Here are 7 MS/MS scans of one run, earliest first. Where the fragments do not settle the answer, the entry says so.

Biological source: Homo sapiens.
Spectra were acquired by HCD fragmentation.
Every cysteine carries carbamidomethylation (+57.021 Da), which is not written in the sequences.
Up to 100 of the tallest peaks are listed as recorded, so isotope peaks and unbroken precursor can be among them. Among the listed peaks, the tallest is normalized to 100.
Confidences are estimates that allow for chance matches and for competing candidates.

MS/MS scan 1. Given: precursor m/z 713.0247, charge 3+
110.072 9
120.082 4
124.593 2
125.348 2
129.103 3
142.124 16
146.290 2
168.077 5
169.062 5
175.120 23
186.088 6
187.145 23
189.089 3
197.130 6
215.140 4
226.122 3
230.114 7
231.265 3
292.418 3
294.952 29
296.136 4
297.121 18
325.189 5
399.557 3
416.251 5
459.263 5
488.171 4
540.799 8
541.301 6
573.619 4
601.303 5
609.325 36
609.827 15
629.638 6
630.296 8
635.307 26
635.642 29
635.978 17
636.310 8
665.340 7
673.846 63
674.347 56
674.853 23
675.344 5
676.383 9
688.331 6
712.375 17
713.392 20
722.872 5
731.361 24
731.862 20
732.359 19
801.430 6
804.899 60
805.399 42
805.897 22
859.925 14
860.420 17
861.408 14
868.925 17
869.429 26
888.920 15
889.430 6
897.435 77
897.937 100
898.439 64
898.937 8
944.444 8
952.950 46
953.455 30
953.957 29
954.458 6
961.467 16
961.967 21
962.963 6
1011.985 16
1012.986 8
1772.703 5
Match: ITQGQFDEHYVLSSRVRT with an M+1 precursor 0.85
Identified fragments: immonium H at 110.072, immonium F at 120.082, y9^2+ at 540.799, y9^2+ isotope at 541.301, y10^2+ at 609.325, y10^2+ isotope at 609.827, y11-17^2+ at 665.340, y11^2+ at 673.846, y11^2+ isotope at 674.347, y11^2+ 2nd isotope at 674.853, y12^2+ at 731.361, y12^2+ isotope at 731.862, y12^2+ 2nd isotope at 732.359, y13^2+ at 804.899, y13^2+ isotope at 805.399, y13^2+ 2nd isotope at 805.897, y14-18^2+ at 859.925, y14-17^2+ at 860.420, y14^2+ at 868.925, y14^2+ isotope at 869.429, y15-17^2+ at 888.920, y15-17^2+ isotope at 889.430, y15^2+ at 897.435, y15^2+ isotope at 897.937, y15^2+ 2nd isotope at 898.439, y15^2+ 3rd isotope at 898.937, y16-17^2+ at 952.950, y16-17^2+ isotope at 953.455, y16-17^2+ 2nd isotope at 953.957, y16-17^2+ 3rd isotope at 954.458, y16^2+ at 961.467, y16^2+ isotope at 961.967, y17^2+ at 1011.985

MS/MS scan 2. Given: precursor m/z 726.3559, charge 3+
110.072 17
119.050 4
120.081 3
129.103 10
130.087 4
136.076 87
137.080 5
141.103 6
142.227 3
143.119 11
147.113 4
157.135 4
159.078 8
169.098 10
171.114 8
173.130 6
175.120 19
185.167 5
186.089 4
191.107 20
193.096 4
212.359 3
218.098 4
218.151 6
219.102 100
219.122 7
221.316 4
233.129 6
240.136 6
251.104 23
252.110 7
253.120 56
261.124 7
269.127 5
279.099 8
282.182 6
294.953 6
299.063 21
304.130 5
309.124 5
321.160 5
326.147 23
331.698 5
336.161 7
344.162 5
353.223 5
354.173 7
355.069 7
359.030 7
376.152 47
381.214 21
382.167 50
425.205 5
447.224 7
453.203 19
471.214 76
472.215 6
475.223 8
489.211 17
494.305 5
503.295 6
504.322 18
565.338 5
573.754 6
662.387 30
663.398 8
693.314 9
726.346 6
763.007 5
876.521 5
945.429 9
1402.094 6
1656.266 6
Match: RKHNNCMAECLTPAIYAK 0.90
Identified fragments: immonium H at 110.072, y1-18 at 129.103, y1-17 at 130.087, immonium Y at 136.076, immonium Y isotope at 137.080, y1 at 147.113, y2 at 218.151, internal PAI at 282.182, y6^2+ at 331.698, y3 at 381.214, b7^2+ at 471.214, y4 at 494.305, y5 at 565.338, y6 at 662.387, y8 at 876.521

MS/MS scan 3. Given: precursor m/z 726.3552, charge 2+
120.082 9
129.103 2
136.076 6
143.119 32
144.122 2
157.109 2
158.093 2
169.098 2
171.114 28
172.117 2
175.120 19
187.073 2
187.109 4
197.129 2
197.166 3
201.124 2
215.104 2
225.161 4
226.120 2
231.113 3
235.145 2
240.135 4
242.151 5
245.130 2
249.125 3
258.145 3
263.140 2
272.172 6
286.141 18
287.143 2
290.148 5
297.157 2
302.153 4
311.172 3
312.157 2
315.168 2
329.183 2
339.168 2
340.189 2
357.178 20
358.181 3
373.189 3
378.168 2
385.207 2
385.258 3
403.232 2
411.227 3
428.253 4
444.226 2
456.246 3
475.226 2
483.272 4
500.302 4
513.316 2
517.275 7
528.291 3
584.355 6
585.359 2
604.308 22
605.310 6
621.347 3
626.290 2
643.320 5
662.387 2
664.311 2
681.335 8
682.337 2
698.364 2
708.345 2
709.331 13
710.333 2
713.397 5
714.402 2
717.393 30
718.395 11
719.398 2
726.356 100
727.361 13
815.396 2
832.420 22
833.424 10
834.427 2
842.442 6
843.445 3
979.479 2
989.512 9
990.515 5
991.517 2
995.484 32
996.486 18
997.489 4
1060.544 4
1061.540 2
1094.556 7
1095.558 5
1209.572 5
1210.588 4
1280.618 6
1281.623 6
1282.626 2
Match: AVADVYDISNIDR with an M+1 precursor 0.90
Identified fragments: immonium Y at 136.076, a2 at 143.119, a2 isotope at 144.122, y1-18 at 157.109, y1-17 at 158.093, b2 at 171.114, b2 isotope at 172.117, y1 at 175.120, internal AD at 187.073, internal DV-28 at 187.109, internal IS at 201.124, internal DV at 215.104, internal VY-28 at 235.145, b3 at 242.151, internal VY at 263.140, internal VAD at 286.141, internal VAD isotope at 287.143, y2 at 290.148, internal ISN-18 at 297.157, internal ISN at 315.168, a4 at 329.183, b4-18 at 339.168, b4 at 357.178, b4 isotope at 358.181, internal DVY at 378.168, internal VADV at 385.207, y3 at 403.232, a5 at 428.253, b5 at 456.246, y4 at 517.275, y5 at 604.308, y5 isotope at 605.310, y6 at 717.393, y6 isotope at 718.395, y6 2nd isotope at 719.398, y7-17 at 815.396, y7 at 832.420, y7 isotope at 833.424, y7 2nd isotope at 834.427, y8 at 995.484, y8 isotope at 996.486, y8 2nd isotope at 997.489, y9 at 1094.556, y9 isotope at 1095.558, y10 at 1209.572, y11 at 1280.618, y11 isotope at 1281.623, y11 2nd isotope at 1282.626

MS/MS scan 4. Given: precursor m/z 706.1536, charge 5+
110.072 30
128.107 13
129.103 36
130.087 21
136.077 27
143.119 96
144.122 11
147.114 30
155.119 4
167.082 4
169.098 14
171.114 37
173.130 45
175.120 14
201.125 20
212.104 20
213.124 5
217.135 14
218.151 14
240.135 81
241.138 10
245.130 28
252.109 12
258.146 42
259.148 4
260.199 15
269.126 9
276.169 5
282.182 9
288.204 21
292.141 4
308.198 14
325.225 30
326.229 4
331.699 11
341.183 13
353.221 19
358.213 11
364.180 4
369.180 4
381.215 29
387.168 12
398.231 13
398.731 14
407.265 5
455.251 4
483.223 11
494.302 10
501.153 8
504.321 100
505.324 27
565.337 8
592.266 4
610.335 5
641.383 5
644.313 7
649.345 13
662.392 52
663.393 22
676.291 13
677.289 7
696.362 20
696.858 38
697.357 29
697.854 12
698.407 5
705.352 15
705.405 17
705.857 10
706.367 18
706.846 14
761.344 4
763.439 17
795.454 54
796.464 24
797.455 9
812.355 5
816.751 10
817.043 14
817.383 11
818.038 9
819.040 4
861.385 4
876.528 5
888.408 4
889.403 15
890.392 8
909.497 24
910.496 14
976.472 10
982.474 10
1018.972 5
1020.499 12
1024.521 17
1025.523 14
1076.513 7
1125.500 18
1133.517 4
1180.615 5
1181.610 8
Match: ARLCDKTTPTGWTLDQCIQTGVDNPGHPFIK 0.90
Identified fragments: immonium H at 110.072, y1-18 at 129.103, y1-17 at 130.087, y1 at 147.114, internal TGV-18 at 240.135, internal TGV-18 isotope at 241.138, internal TGV at 258.146, internal TGV isotope at 259.148, y2 at 260.199, internal NPG at 269.126, internal PGH at 292.141, internal PFI at 358.213, b6-17^2+ at 364.180, y7^2+ at 398.231, y3 at 407.265, y8^2+ at 455.251, y4 at 504.321, y4 isotope at 505.324, y5 at 641.383, internal PGHPFI at 649.345, y13-18^2+ at 696.362, y13-17^2+ at 696.858, y13-17^2+ isotope at 697.357, y13-17^2+ 2nd isotope at 697.854, y6 at 698.407, y7 at 795.454, y7 isotope at 796.464, y8 at 909.497, y8 isotope at 910.496, y9 at 1024.521, y9 isotope at 1025.523, y11 at 1180.615

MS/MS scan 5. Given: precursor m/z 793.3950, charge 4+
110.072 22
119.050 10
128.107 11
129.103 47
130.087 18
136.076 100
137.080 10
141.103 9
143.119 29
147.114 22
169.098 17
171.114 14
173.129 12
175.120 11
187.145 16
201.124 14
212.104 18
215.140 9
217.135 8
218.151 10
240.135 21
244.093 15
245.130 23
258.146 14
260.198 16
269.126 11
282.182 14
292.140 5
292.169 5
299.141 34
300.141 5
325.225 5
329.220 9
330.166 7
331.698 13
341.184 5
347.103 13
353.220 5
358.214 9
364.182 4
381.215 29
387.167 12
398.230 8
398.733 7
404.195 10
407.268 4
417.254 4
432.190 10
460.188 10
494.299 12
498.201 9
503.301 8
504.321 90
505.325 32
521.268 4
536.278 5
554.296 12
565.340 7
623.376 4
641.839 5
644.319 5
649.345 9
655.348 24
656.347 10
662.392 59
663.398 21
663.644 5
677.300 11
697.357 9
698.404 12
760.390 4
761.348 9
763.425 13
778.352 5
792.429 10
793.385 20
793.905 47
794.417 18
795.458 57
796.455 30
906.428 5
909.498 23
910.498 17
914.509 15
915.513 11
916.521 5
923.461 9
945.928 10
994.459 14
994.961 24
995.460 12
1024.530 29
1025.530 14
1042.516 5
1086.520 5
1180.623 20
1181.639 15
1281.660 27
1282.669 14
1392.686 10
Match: RNKVTPN[Deamidated]GYTLDQCIQTGVDNPGHPFIK 0.60; else RN[Deamidated]KVTPNGYTLDQCIQTGVDNPGHPFIK 0.10; else RNKVTPNGYTLDQ[Deamidated]CIQTGVDNPGHPFIK 0.05; else RNKVTPNGYTLDQCIQTGVDNPGHPFIK with an M+1 precursor 0.05
Identified fragments (best match): immonium H at 110.072, y1-18 at 129.103, y1-17 at 130.087, immonium Y at 136.076, immonium Y isotope at 137.080, y1 at 147.114, internal TGV-18 at 240.135, internal TGV at 258.146, y2 at 260.198, internal NPG at 269.126, internal PGH at 292.140, internal KVT at 329.220, internal TLD at 330.166, y6-17^2+ at 341.184, internal PFI at 358.214, y7^2+ at 398.230, y7^2+ isotope at 398.733, y3 at 407.268, y4 at 504.321, y4 isotope at 505.325, internal PGHPFI at 649.345, y6 at 698.404, y7 at 795.458, y7 isotope at 796.455, y8 at 909.498, y8 isotope at 910.498, y9 at 1024.530, y9 isotope at 1025.530, y11 at 1180.623, y12 at 1281.660, y12 isotope at 1282.669, y13-17 at 1392.686

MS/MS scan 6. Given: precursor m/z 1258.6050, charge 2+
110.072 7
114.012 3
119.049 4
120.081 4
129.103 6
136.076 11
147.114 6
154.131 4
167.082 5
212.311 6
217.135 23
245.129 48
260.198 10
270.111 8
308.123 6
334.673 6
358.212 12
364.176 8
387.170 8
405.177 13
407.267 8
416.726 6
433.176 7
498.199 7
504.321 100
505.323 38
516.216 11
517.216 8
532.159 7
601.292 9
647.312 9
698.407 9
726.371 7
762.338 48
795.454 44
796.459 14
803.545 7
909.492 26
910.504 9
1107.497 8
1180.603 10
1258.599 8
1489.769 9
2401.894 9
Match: [Acetyl]-NGYTLDQCIQTGVDNPGHPFIK 0.90
Identified fragments: immonium H at 110.072, immonium F at 120.081, y1-18 at 129.103, immonium Y at 136.076, y1 at 147.114, internal PF-28 at 217.135, internal PF at 245.129, y2 at 260.198, internal PFI at 358.212, y3 at 407.267, y4 at 504.321, y4 isotope at 505.323, y6 at 698.407, y7 at 795.454, y7 isotope at 796.459, y8 at 909.492, b9 at 1107.497, y11 at 1180.603, precursor^2+ at 1258.599

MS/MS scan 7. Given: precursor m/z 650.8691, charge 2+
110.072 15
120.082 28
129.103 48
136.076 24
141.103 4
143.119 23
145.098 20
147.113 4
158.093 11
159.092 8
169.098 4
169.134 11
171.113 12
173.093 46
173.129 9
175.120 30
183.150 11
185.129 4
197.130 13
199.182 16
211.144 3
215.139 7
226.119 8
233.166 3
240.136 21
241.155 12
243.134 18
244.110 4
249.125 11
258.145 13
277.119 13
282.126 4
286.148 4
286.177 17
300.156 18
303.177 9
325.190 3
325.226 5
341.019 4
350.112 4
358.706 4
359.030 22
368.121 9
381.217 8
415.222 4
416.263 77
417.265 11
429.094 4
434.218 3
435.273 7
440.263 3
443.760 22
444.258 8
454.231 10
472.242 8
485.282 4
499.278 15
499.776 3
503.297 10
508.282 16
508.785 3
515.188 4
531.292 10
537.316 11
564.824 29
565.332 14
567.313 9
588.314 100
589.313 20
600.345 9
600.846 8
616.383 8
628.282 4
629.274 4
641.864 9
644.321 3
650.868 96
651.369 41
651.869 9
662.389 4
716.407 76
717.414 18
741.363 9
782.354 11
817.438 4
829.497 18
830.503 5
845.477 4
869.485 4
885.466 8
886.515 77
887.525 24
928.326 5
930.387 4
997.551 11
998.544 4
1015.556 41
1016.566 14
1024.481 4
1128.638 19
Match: TALEGLKGDLAGR 0.99
Identified fragments: internal GL-28 at 143.119, a2 at 145.098, y1-17 at 158.093, internal GL at 171.113, b2 at 173.093, y1 at 175.120, internal AL at 185.129, internal LE-28 at 215.139, internal LE at 243.134, y3-17 at 286.148, b3 at 286.177, internal LEG at 300.156, y3 at 303.177, y7^2+ at 358.706, b4 at 415.222, y4 at 416.263, y4 isotope at 417.265, y9^2+ at 443.760, y9^2+ isotope at 444.258, b5-18 at 454.231, b5 at 472.242, y10-18^2+ at 499.278, y10-18^2+ isotope at 499.776, y10^2+ at 508.282, y10^2+ isotope at 508.785, y5 at 531.292, y11^2+ at 564.824, b6-18 at 567.313, y6 at 588.314, y6 isotope at 589.313, y12^2+ at 600.345, y12^2+ isotope at 600.846, precursor-18^2+ at 641.864, precursor^2+ at 650.868, precursor^2+ isotope at 651.369, precursor^2+ 2nd isotope at 651.869, y7 at 716.407, y7 isotope at 717.414, y8 at 829.497, y8 isotope at 830.503, y9-17 at 869.485, b9 at 885.466, y9 at 886.515, y9 isotope at 887.525, y10-18 at 997.551, y10 at 1015.556, y10 isotope at 1016.566, y11 at 1128.638